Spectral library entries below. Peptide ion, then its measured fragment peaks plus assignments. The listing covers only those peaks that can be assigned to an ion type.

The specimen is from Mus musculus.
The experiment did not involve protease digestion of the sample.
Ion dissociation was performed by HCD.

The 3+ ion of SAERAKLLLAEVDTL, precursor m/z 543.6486
```text
102.06 | 0.21 immonium E
131.08 | 0.13 a2
132.10 | 1.00 y1
159.08 | 0.11 b2
215.14 | 0.19 y2-H2O
233.15 | 0.39 y2
330.17 | 0.12 y3-H2O
378.72 | 0.11 b7(2+)
527.33 | 0.14 b10(2+)
591.85 | 0.28 b11(2+)
641.38 | 0.15 b12(2+)
643.35 | 0.12 b6
698.89 | 0.69 b13(2+)
756.44 | 0.12 b7
869.52 | 0.13 b8
982.60 | 0.11 b9
```
Probability correct: 0.99

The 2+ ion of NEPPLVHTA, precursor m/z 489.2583
```text
102.06 | 0.38 immonium E
110.07 | 0.27 immonium H
191.10 | 0.13 y2
216.10 | 0.82 a2
226.08 | 0.32 b2-H2O
227.07 | 0.08 b2-NH3
244.09 | 0.38 b2
308.20 | 0.07 internal PPL
310.15 | 0.14 y3-H2O
319.19 | 0.15 y6(2+)
328.16 | 0.23 y3
358.71 | 0.35 y7-H2O(2+)
367.71 | 0.98 y7(2+)
407.27 | 0.14 internal PPLV
544.32 | 0.17 internal PPLVH
619.36 | 0.13 y6-H2O
637.37 | 0.45 y6
716.41 | 0.09 y7-H2O
734.42 | 1.00 y7
```
Probability correct: 0.95

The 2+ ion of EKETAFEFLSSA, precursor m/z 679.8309
```text
102.06 | 0.14 a1
120.08 | 1.00 immonium F
159.08 | 0.12 y2-H2O
177.09 | 0.54 y2
240.13 | 0.22 b2-H2O
246.11 | 0.10 y3-H2O
258.15 | 0.09 b2
264.12 | 0.21 y3
348.19 | 0.04 internal FLS
359.19 | 0.03 a3
369.18 | 0.04 b3-H2O
377.20 | 0.04 y4
387.19 | 0.04 b3
424.19 | 0.05 internal FEF
491.73 | 0.04 b8(2+)
541.26 | 0.05 b5-H2O
688.33 | 0.06 b6-H2O
706.34 | 0.05 b6
817.37 | 0.07 b7-H2O
835.38 | 0.12 b7
964.44 | 0.08 b8-H2O
982.45 | 0.18 b8
1077.53 | 0.04 b9-H2O
1095.54 | 0.09 b9
1182.57 | 0.04 b10
```
Probability correct: 0.99

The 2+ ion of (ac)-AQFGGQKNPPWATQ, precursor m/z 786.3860
```text
114.06 | 0.17 b1
120.08 | 1.00 immonium F
130.05 | 0.63 y1-NH3
147.08 | 0.62 y1
159.09 | 0.21 immonium W
214.12 | 0.14 a2
230.11 | 0.34 y2-H2O
242.11 | 0.76 b2
248.12 | 0.56 y2
389.18 | 0.19 b3
446.21 | 0.15 b4
681.34 | 0.14 y6-H2O
699.35 | 0.65 y6
873.42 | 0.34 b8
```
Probability correct: 0.99

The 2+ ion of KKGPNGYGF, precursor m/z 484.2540
```text
120.08 | 0.95 immonium F
136.08 | 1.00 immonium Y
166.09 | 0.97 y1
223.11 | 0.89 y2
240.17 | 0.06 b2-NH3
257.20 | 0.14 b2
269.12 | 0.06 internal GPN
314.22 | 0.07 b3
364.69 | 0.05 b7-NH3(2+)
475.74 | 0.11 precursor-NH3(2+)
525.32 | 0.07 b5
582.34 | 0.08 b6
711.31 | 0.07 y7
728.37 | 0.08 b7-NH3
745.40 | 0.22 b7
802.42 | 0.15 b8
839.41 | 0.08 y8
```
Probability correct: 0.99

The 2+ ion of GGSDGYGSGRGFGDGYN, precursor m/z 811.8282
```text
115.05 | 0.12 b2
120.08 | 0.10 immonium F
133.06 | 0.60 y1
136.08 | 1.00 immonium Y
184.07 | 0.08 b3-H2O
202.08 | 0.15 b3
260.09 | 0.09 internal GSD
279.10 | 0.07 y2-NH3
296.12 | 0.21 y2
299.10 | 0.23 b4-H2O
317.11 | 0.14 b4
336.12 | 0.08 y3-NH3
356.12 | 0.13 b5-H2O
365.15 | 0.14 internal GYGS
374.13 | 0.10 b5
393.14 | 0.09 internal DGYG
509.20 | 0.11 a6
519.18 | 0.17 b6-H2O
537.19 | 0.08 b6
894.37 | 0.09 b10
942.41 | 0.18 y9
1029.44 | 0.12 y10
1069.44 | 0.24 y11-NH3
1086.46 | 0.54 y11
1098.46 | 0.11 b12
1249.53 | 0.08 y12
1270.51 | 0.11 b14
1306.55 | 0.08 y13
1327.53 | 0.11 b15
```
Probability correct: 0.99